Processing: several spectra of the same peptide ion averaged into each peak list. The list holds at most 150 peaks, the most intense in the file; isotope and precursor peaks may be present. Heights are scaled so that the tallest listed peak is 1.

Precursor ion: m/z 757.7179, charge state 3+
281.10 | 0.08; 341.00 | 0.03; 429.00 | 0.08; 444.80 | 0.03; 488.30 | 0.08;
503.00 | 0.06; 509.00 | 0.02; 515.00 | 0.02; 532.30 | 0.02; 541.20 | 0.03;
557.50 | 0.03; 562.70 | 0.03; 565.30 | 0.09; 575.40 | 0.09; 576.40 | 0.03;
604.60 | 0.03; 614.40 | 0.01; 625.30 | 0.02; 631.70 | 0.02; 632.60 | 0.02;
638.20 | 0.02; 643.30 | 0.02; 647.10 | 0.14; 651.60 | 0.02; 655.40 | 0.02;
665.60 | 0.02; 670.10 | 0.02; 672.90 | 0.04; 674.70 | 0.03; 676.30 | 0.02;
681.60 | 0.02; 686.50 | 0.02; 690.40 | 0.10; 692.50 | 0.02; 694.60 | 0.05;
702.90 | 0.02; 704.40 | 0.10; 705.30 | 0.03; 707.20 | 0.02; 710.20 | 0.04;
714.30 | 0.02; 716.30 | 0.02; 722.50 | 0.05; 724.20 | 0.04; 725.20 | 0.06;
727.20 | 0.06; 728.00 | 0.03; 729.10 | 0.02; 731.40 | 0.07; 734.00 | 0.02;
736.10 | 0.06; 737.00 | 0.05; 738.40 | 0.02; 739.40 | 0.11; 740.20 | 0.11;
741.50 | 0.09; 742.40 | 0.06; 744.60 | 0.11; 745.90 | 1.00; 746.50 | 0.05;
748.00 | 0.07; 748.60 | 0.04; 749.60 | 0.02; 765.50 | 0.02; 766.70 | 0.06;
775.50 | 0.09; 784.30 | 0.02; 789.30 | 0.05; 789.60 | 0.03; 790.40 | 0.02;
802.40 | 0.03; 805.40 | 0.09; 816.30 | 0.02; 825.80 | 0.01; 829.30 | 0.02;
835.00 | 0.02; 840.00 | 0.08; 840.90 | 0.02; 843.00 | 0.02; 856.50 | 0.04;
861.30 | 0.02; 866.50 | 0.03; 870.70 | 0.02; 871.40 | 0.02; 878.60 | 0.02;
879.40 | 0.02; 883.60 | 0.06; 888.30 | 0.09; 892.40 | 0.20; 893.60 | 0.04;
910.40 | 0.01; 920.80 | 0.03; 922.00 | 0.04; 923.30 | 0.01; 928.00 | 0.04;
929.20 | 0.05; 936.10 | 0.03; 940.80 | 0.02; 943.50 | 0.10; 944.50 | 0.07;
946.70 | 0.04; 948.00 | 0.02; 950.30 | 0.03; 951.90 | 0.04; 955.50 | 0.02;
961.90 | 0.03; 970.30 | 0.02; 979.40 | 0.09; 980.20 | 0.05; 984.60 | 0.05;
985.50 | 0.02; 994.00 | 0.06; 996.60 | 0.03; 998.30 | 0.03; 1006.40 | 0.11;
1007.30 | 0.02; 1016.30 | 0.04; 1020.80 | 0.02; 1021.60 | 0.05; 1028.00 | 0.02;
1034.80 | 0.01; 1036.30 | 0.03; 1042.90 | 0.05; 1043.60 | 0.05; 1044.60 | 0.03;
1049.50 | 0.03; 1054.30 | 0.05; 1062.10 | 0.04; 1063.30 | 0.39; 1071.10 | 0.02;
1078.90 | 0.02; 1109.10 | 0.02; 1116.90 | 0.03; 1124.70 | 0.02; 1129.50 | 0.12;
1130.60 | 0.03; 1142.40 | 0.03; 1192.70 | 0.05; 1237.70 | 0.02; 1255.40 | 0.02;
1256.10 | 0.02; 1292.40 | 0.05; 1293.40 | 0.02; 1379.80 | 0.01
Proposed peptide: LPDSQTFVQLYSSTESDLLK
Posterior probability: 0.99
Modifications: none
Chemical formula: C101H159N23O36
Cleavages seen: 12 of 19
Species: Schizosaccharomyces pombe
Stretches of unproven order: L1-Q5, T6-F7, Q9-L10, D17-L18
Peak annotations: [(488.30, "y4"), (575.40, "y5"), (704.40, "y6"), (805.40, "y7"), (892.40, "y8"), (979.40, "y9"), (541.20, "b5"), (789.30, "b7"), (888.30, "b8"), (1129.50, "b10"), (565.30, "b10^2+"), (647.10, "b11^2+"), (690.40, "b12^2+"), (1006.40, "b18^2+"), (1063.30, "b19^2+"), (775.50, "b14-H2O^2+"), (840.00, "b15-H2O^2+"), (576.40, "y5 13C"), (705.30, "y6 13C"), (893.60, "y8 13C"), (1130.60, "b10 13C")]

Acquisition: The biological material was derived from Schizosaccharomyces pombe. Fragmentation technique: CID. Fragments were measured at unit resolution, so match them within 0.5 m/z.